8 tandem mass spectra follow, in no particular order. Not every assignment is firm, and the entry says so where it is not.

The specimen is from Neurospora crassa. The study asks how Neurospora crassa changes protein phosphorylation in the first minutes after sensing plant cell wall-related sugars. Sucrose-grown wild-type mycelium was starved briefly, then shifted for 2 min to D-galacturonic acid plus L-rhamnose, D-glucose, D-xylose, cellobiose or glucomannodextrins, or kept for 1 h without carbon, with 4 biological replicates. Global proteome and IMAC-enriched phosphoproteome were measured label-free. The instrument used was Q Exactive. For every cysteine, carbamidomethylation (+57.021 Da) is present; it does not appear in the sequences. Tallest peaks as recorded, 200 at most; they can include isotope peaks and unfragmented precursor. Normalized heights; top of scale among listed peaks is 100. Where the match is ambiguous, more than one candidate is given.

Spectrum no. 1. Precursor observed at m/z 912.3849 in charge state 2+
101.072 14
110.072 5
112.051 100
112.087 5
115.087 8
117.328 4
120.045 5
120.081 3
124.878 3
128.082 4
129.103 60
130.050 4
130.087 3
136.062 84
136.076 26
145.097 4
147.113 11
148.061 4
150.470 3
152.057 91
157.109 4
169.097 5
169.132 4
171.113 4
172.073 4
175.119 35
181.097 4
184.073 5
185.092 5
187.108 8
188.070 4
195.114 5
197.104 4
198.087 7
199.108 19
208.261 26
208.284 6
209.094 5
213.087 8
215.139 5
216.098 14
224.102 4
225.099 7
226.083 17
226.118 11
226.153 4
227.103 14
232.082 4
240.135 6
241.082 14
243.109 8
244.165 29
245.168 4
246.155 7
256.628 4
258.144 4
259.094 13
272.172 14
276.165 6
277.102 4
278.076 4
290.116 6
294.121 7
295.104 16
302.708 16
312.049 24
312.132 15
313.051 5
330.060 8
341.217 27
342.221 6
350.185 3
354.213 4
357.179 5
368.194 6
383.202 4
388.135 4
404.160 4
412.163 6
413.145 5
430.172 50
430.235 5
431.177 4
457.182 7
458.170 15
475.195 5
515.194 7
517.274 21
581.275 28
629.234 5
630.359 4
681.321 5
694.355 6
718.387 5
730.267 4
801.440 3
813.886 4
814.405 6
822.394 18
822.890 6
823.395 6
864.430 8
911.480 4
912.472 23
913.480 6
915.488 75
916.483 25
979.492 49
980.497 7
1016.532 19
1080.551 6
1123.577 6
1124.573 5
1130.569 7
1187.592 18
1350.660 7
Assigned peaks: 175.119 y1 +R; 246.155 y2 +A; 581.275 y5 +SM[Oxidation]T; 694.355 y6 +I; 979.492 y9 +PST; 1080.551 y10 +T; 243.109 b2 +QN; 157.109 y1-H2O; 430.235 y4-CH4SO; 517.274 y5-CH4SO; 630.359 y6-CH4SO; 864.430 y8-H2O; 915.488 y9-CH4SO; 1016.532 y10-CH4SO; 1130.569 y11-CH4SO; 1187.592 y12-CH4SO; 1350.660 y13-CH4SO; 225.099 b2-H2O; 226.083 b2-NH3; 312.132 b3-H3PO4; 475.195 b4-H3PO4; 101.072 a1; 112.087 immonium R-NH3; 136.076 immonium Y; 916.483 y9-CH4SO M+1; 980.497 y9 M+1
First choice: QNS[Phospho]YGNTPSTISM[Oxidation]TAR [90%]; QNSYGNT[Phospho]PSTISM[Oxidation]TAR [5%]
The fragments leave the site open.
Modifications: phosphorylation on S3 and oxidation on M13; Matched intensity: 29%; Residues the ladder does not order: Q1-N2, S3-N6, P8-T10, S12-T14

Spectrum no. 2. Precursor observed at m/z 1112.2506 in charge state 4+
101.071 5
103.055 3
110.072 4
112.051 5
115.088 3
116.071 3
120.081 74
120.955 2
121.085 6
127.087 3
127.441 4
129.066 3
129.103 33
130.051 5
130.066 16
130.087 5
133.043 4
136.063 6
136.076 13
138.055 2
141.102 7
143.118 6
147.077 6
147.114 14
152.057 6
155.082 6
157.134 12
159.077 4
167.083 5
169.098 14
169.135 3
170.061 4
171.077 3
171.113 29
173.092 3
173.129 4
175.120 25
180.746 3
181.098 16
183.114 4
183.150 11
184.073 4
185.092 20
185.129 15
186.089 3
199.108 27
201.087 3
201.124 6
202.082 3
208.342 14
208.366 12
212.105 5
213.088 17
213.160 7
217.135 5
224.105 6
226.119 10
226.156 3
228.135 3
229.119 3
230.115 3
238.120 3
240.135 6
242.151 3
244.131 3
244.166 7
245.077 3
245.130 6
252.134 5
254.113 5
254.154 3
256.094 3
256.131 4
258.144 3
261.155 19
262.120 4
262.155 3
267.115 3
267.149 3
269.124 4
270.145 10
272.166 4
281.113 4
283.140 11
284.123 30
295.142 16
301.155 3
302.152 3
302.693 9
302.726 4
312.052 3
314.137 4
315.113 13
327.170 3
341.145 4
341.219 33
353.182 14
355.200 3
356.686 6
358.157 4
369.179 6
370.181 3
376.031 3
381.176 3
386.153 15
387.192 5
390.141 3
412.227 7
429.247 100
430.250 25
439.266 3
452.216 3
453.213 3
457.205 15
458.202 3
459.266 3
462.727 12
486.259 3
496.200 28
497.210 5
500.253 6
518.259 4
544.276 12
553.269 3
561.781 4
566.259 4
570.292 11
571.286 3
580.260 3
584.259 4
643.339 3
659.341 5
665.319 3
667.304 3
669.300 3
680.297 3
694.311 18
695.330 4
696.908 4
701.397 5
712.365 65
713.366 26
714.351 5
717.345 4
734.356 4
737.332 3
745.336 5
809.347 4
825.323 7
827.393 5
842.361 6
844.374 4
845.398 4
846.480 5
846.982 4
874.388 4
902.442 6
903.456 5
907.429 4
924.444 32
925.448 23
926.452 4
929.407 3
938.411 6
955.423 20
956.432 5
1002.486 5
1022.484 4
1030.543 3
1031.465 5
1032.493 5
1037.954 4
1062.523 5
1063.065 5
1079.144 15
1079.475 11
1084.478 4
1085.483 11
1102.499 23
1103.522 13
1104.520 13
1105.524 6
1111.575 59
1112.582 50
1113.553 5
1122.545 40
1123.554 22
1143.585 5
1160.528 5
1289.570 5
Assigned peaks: none
First choice: not identified

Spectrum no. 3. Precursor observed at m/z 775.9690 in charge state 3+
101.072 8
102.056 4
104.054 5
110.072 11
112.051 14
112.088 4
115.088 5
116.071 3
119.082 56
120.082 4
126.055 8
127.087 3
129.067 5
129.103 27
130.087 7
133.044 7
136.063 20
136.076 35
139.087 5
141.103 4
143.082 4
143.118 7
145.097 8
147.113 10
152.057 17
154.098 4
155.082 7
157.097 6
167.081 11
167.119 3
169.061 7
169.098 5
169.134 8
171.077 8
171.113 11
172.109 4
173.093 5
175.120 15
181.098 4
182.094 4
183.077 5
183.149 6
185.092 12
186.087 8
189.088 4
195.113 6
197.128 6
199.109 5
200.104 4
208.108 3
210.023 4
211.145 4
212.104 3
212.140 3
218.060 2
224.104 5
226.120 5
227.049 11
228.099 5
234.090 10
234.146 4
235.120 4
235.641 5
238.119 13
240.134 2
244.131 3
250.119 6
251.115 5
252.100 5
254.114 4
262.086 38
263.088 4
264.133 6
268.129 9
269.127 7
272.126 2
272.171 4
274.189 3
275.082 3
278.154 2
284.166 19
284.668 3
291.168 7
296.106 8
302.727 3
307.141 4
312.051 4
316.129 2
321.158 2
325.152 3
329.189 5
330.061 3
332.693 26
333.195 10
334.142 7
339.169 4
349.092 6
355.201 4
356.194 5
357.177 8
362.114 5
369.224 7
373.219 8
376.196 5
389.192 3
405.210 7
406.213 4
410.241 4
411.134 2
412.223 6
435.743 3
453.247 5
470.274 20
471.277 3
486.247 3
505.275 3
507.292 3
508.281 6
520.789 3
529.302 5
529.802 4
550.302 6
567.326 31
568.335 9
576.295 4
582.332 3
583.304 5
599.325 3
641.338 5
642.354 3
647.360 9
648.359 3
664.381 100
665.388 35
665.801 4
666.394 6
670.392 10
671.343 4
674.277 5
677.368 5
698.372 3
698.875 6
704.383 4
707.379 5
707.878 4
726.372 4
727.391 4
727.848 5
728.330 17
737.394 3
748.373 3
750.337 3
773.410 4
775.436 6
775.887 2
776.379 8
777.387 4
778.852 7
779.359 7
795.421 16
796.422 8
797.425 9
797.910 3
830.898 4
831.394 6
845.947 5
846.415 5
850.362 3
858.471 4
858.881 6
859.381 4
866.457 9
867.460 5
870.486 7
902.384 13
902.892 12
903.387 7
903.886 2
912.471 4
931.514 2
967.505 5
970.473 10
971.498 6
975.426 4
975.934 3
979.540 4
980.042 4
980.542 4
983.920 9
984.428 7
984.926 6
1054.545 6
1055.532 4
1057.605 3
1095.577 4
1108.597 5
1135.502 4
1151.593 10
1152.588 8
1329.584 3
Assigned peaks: none
First choice: no peptide assigned

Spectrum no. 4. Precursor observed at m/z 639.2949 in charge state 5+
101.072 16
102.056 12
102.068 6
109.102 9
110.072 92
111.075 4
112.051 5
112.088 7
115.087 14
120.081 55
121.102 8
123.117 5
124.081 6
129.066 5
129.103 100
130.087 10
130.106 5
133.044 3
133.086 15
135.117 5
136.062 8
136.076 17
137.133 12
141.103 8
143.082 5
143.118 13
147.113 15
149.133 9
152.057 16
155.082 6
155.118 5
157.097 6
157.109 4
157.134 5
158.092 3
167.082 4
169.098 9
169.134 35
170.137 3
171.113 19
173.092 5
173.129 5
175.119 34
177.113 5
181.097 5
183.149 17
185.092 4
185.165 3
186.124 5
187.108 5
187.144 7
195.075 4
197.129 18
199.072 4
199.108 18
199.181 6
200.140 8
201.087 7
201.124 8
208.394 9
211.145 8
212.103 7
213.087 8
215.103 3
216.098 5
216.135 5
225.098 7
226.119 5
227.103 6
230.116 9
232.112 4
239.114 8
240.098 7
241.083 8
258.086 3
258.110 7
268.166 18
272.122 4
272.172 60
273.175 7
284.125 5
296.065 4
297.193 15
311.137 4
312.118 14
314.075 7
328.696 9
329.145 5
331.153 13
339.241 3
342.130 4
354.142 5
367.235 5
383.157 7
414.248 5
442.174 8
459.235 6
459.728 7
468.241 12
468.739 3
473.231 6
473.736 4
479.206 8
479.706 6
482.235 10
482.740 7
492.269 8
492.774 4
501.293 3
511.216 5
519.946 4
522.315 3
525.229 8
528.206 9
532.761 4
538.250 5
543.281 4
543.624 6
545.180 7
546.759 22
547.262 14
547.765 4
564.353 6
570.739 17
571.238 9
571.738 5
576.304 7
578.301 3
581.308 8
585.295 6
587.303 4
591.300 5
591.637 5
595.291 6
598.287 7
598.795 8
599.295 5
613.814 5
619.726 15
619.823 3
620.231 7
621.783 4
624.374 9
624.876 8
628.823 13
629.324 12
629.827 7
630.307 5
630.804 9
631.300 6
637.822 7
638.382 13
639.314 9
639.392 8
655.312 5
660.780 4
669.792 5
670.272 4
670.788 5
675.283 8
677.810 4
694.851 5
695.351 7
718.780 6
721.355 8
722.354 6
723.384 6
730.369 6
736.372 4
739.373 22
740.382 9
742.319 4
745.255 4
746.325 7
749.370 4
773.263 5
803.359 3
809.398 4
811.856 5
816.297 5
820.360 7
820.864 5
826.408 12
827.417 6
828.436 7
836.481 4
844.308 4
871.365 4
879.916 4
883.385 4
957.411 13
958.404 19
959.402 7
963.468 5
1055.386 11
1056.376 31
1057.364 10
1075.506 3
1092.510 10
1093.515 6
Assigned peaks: none
First choice: none found

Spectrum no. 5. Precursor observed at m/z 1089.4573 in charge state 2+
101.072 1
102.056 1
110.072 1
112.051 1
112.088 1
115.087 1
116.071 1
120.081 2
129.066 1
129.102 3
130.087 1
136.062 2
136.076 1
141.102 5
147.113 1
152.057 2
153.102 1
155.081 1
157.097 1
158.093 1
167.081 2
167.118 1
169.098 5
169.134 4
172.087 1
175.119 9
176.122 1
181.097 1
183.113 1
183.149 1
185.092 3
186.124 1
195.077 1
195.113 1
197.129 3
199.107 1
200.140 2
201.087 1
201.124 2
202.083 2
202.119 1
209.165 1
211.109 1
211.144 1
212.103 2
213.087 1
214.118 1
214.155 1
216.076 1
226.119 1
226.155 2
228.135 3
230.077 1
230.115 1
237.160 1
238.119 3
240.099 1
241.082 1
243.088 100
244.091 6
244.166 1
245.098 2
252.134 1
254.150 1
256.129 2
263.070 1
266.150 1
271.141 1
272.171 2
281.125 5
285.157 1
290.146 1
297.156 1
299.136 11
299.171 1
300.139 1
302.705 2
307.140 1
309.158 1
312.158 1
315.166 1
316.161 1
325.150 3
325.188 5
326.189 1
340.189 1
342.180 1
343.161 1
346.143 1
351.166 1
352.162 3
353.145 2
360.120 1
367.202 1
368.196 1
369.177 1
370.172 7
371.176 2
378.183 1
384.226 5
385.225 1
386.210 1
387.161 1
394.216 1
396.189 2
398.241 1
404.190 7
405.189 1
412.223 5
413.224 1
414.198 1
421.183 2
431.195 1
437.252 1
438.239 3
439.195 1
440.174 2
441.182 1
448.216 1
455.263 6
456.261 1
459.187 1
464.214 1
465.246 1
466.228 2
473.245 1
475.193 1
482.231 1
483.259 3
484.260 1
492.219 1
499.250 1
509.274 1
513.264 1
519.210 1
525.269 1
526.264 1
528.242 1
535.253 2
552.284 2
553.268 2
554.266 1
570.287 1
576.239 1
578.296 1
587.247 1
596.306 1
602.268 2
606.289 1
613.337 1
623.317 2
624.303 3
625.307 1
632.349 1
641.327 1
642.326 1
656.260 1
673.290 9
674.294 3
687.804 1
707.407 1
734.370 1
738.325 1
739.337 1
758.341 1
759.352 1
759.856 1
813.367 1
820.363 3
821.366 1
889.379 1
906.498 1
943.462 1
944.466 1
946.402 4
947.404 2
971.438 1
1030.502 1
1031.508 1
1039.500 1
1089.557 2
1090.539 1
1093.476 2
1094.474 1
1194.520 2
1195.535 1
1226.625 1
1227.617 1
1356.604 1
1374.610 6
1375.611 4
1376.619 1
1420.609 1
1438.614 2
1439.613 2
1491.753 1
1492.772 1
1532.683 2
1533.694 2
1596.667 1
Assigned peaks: none
First choice: no peptide assigned

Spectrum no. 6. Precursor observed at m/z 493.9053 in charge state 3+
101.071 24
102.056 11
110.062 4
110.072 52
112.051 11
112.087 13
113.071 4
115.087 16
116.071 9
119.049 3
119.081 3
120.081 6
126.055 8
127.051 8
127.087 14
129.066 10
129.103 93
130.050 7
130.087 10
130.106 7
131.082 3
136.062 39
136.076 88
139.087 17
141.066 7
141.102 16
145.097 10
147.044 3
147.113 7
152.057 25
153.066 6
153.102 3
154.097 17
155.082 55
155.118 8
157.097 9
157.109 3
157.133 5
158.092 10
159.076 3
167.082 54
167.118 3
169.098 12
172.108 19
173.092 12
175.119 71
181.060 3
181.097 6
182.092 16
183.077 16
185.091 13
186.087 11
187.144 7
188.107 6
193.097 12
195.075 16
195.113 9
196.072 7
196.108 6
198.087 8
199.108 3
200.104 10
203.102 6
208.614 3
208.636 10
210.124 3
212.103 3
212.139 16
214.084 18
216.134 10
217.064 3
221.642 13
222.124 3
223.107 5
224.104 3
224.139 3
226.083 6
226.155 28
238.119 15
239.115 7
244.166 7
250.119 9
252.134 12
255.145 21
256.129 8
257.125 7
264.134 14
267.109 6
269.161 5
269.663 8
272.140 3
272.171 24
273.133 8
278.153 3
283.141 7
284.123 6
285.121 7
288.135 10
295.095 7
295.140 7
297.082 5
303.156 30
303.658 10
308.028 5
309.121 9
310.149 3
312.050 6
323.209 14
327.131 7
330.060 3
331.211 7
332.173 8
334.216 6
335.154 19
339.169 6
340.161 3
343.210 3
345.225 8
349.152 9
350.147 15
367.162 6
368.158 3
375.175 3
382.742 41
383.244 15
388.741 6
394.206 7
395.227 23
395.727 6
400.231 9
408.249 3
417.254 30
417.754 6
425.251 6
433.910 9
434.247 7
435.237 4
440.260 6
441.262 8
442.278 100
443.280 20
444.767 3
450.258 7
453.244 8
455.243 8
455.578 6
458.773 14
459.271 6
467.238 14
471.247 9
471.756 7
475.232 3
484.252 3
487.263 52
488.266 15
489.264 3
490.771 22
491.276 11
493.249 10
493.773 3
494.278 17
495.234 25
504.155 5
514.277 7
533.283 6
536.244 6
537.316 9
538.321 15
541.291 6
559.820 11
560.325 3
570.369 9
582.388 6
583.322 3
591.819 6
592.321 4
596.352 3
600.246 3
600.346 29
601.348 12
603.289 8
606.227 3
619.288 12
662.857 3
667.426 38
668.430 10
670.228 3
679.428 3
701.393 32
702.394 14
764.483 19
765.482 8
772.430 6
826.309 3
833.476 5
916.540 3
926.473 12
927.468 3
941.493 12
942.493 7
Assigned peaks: 175.119 y1 +R; 345.225 y3 +AV; 442.278 y4 +P; 221.642 y4^2+; 570.369 y5 +K; 667.426 y6 +P; 334.216 y6^2+; 764.483 y7 +P; 382.742 y7^2+; 200.104 b2 +QA; 157.109 y1-H2O; 158.092 y1-NH3; 425.251 y4-NH3; 417.254 y8-H3PO4^2+; 490.771 y9-H3PO4^2+; 541.291 y10-H3PO4^2+; 591.819 y11-H3PO4^2+; 182.092 b2-H2O; 183.077 b2-NH3; 283.141 b3-H2O; 284.123 b3-NH3; 101.071 a1; 172.108 a2; 323.209 internal PPK; 112.087 immonium R-NH3; 383.244 y7^2+ M+1; 417.754 y8-H3PO4^2+ M+1; 443.280 y4 M+1; 491.276 y9-H3PO4^2+ M+1; 592.321 y11-H3PO4^2+ M+1; 668.430 y6 M+1; 765.482 y7 M+1
First choice: QATTM[Oxidation]S[Phospho]PPKPAVR [98%]
Modifications: oxidation on M5 and phosphorylation on S6; Matched intensity: 25%; Residues the ladder does not order: Q1-A2, T3-S6, A11-V12

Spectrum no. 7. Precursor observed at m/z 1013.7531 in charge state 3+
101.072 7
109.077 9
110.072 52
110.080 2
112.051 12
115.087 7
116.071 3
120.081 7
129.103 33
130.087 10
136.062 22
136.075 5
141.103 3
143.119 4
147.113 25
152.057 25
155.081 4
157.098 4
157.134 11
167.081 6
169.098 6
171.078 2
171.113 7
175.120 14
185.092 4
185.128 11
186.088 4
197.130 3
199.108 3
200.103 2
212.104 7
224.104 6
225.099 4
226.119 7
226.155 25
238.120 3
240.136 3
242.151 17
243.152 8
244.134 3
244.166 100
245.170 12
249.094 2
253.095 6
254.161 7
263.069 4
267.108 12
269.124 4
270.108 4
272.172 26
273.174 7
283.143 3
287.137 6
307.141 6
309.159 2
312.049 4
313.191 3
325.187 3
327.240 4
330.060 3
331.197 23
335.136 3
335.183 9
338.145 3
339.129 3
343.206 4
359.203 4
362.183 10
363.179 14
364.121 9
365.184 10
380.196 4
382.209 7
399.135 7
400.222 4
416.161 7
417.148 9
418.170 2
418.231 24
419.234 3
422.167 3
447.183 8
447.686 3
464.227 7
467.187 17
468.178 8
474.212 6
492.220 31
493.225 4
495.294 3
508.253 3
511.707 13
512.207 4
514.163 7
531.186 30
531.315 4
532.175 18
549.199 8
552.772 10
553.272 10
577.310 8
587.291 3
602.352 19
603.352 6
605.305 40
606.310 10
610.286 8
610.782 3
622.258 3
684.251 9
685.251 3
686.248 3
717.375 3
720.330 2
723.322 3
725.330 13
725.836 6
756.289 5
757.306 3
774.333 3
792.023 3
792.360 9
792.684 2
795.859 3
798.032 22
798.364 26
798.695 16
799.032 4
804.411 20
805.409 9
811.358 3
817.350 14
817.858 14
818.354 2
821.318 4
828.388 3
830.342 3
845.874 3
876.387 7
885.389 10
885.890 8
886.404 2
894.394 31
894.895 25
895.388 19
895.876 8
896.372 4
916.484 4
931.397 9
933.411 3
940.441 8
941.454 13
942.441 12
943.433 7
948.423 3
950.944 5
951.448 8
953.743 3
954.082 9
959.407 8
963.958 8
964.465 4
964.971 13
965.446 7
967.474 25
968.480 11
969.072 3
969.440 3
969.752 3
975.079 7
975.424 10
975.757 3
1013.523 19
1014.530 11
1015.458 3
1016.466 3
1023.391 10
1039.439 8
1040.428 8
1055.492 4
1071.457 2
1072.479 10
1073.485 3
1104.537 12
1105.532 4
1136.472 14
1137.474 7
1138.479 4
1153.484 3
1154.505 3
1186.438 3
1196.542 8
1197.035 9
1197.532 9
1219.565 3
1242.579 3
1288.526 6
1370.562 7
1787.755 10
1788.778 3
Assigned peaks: 147.113 y1 +K; 244.166 y2 +P; 331.197 y3 +S; 418.231 y4 +S; 531.315 y5 +I; 602.352 y6 +A; 717.375 y7 +D; 804.411 y8 +S; 967.474 y9 +Y; 1104.537 y10 +H; 552.772 y10^2+; 1219.565 y11 +D; 610.286 y11^2+; 725.330 y13^2+ +TE; 186.088 b2 +QG; 287.137 b3 +T; 549.199 b5 +M[Oxidation]D; 129.103 y1-H2O; 130.087 y1-NH3; 226.155 y2-H2O; 313.191 y3-H2O; 157.098 y3-H2O^2+; 400.222 y4-H2O; 817.350 y15-H3PO4^2+; 845.874 y16-H3PO4^2+; 894.394 y17-H3PO4^2+; 950.944 y18-H3PO4^2+; 1015.458 y19-H3PO4^2+; 1196.542 y23-H3PO4^2+; 269.124 b3-H2O; 270.108 b3-NH3; 416.161 b4-H2O; 417.148 b4-NH3; 531.186 b5-H2O; 532.175 b5-NH3; 686.248 b7-NH3; 447.183 b9-H2O^2+; 1023.391 b10-NH3; 511.707 b10-H2O^2+; 1136.472 b11-NH3; 101.072 a1; 155.081 internal PG; 157.134 internal AI-CO; 167.081 internal SP-H2O; 185.092 internal SP; 185.128 internal AI; 225.099 internal DH-CO; 226.119 internal PGA; 249.094 internal TM[Oxidation]; 253.095 internal DH; 263.069 internal M[Oxidation]D; 267.108 internal HE; 338.145 internal AHE; 362.183 internal HEL-H2O; 363.179 internal PGAH; 364.121 internal TM[Oxidation]D; 380.196 internal HEL; 492.220 internal PGAHE; 605.305 internal PGAHEL; 110.072 immonium H; 136.075 immonium Y; 245.170 y2 M+1; 419.234 y4 M+1; 447.686 b9-H2O^2+ M+1; 493.225 internal PGAHE M+1; 512.207 b10-H2O^2+ M+1; 553.272 y10^2+ M+1; 603.352 y6 M+1; 606.310 internal PGAHEL M+1; 610.782 y11^2+ M+1; 725.836 y13^2+ M+1; 805.409 y8 M+1; 817.858 y15-H3PO4^2+ M+1; 818.354 y15-H3PO4^2+ M+2; 894.895 y17-H3PO4^2+ M+1; 895.388 y17-H3PO4^2+ M+2; 895.876 y17-H3PO4^2+ M+3; 951.448 y18-H3PO4^2+ M+1; 968.480 y9 M+1; 1105.532 y10 M+1; 1137.474 b11-NH3 M+1; 1138.479 b11-NH3 M+2; 1197.035 y23-H3PO4^2+ M+1; 1197.532 y23-H3PO4^2+ M+2
First choice: QGTM[Oxidation]DPGAHELPGS[Phospho]DTEDHYSDAISSPK via the M+1 peak [90%]; QGTM[Oxidation]DPGAHELPGSDT[Phospho]EDHYSDAISSPK via the M+1 peak [5%]
The fragments leave the site open.
Modifications: oxidation on M4 and phosphorylation on S14; Matched intensity: 57%; Residues the ladder does not order: Q1-G2, M4-D5, P6-D15, T16-E17

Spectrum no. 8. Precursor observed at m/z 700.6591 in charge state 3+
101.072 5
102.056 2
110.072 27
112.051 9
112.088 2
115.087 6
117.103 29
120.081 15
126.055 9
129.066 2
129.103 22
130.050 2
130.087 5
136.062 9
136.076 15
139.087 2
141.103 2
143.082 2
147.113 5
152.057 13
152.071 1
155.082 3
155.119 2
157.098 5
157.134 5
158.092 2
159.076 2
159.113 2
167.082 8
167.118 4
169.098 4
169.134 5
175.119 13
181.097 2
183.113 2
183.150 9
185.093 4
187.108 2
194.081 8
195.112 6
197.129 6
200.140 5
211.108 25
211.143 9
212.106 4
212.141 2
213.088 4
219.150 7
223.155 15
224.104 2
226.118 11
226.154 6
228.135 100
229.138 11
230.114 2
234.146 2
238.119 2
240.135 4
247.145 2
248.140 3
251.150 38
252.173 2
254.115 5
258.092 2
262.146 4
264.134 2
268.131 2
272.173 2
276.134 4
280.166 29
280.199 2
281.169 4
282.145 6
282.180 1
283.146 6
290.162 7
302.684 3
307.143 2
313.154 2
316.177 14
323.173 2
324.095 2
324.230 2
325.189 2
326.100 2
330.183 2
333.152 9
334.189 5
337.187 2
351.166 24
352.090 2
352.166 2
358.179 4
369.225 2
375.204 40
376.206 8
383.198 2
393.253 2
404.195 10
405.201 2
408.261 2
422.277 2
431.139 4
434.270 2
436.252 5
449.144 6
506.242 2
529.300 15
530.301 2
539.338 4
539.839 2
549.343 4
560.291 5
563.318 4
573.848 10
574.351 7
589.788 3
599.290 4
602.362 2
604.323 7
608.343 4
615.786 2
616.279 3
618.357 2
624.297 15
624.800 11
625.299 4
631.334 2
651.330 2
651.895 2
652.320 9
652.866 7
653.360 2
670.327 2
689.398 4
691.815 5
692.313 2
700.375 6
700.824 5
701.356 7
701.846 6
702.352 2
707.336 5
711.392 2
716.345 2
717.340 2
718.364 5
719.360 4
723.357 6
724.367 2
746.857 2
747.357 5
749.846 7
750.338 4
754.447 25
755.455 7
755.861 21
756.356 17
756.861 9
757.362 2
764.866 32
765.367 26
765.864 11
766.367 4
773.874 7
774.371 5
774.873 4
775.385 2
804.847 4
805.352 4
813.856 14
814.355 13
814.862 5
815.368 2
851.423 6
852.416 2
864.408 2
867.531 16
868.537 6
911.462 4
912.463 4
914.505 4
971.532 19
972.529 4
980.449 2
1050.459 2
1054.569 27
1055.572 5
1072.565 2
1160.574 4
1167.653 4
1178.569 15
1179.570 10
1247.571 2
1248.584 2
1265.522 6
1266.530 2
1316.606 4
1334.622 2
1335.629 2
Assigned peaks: 147.113 y1 +K; 307.143 y2 +C; 404.195 y3 +P; 560.291 y4 +R; 723.357 y5 +Y; 851.423 y6 +Q; 1178.569 y9 +PTE; 589.788 y9^2+; 813.856 y13^2+; 228.135 b2 +VQ; 375.204 b3 +F; 129.103 y1-H2O; 130.087 y1-NH3; 1247.571 y10-H3PO4; 624.297 y10-H3PO4^2+; 1334.622 y11-H3PO4; 716.345 y12-H3PO4^2+; 764.866 y13-H3PO4^2+; 804.847 y13-H2O^2+; 805.352 y13-NH3^2+; 211.108 b2-NH3; 358.179 b3-NH3; 200.140 a2; 264.134 internal PPS-H2O; 282.145 internal PPS; 352.090 internal PSS[Phospho]; 449.144 internal PPSS[Phospho]; 775.385 internal PTEQYR; 101.072 immonium Q; 102.056 immonium E; 112.088 immonium R-NH3; 120.081 immonium F; 136.076 immonium Y; 229.138 b2 M+1; 376.206 b3 M+1; 405.201 y3 M+1; 624.800 y10-H3PO4^2+ M+1; 625.299 y10-H3PO4^2+ M+2; 724.367 y5 M+1; 765.367 y13-H3PO4^2+ M+1; 765.864 y13-H3PO4^2+ M+2; 766.367 y13-H3PO4^2+ M+3; 814.355 y13^2+ M+1; 814.862 y13^2+ M+2; 815.368 y13^2+ M+3; 852.416 y6 M+1; 1179.570 y9 M+1; 1248.584 y10-H3PO4 M+1; 1335.629 y11-H3PO4 M+1
First choice: VQFVPPSS[Phospho]PTEQYRPCK [95%]
Modifications: phosphorylation on S8; Matched intensity: 37%; Residues the ladder does not order: V1-Q2, P5-S8, P9-E11